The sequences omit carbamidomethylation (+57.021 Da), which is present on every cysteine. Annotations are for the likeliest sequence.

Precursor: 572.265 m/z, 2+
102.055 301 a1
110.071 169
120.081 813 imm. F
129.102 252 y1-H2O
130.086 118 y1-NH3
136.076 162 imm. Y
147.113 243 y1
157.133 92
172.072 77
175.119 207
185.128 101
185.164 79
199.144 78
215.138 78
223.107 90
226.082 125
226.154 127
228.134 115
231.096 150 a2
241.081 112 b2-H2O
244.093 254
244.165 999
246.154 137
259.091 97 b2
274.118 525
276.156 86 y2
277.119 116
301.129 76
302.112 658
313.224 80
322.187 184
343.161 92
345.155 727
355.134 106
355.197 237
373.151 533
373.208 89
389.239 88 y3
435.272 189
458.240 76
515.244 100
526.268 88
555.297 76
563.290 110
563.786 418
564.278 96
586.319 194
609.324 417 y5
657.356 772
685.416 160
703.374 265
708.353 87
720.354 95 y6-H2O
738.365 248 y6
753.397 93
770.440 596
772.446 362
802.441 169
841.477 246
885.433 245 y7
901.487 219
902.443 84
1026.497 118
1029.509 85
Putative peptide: EEFEGYLEK (confidence 99%)
Molecular formula: C52H74N10O19

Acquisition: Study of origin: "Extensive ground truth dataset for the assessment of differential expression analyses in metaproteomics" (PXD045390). Proteins were proteolysed with trypsin. Mass spectrometer Orbitrap Exploris 480, fragmentation HCD.